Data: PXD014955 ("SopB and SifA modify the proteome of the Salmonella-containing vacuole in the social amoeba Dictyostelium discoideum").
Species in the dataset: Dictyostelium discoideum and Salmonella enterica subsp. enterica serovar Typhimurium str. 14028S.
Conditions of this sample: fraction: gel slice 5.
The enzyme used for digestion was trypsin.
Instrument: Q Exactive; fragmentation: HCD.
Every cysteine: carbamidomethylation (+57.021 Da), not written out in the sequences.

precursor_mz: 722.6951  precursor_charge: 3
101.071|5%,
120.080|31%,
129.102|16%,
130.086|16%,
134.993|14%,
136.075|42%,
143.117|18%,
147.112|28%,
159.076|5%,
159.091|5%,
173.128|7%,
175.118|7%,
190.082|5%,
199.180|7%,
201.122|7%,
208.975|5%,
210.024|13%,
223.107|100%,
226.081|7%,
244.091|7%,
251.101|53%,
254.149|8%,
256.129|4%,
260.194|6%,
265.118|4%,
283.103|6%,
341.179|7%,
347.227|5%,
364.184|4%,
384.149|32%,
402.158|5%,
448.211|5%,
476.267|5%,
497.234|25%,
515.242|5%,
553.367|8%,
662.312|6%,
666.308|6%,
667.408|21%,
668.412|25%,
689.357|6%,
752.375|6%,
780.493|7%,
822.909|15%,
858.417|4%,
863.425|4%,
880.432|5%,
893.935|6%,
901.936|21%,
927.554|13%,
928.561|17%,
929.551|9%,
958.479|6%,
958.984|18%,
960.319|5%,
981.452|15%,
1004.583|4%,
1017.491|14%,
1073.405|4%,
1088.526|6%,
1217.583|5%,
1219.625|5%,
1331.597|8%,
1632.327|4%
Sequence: SYLSASLLNEAHQFEESIK (confidence 99%)
Molecular formula: C96H148N24O33 | Calculated monoisotopic mass: 2165.0641 Da | Order not shown by the fragments: S1-Y2, S6-L8, N9-E10, F14-E15
Explained peaks:
101.071  immonium Q
120.080  immonium F
129.102  y1-H2O+
130.086  y1-NH3+
136.075  immonium Y
147.112  y1+
159.076  internal SA
173.128  internal LS-CO
201.122  internal LS
223.107  a2+
226.081  internal NE-H2O
244.091  internal NE
251.101  b2+
260.194  y2+
347.227  y3+
364.184  b3+
476.267  y4+
666.308  y11++
752.375  y6+
822.909  y14++
858.417  y15++
880.432  y7+
901.936  y16++
958.479  y17++
1017.491  y8+
1088.526  y9+
1331.597  y11+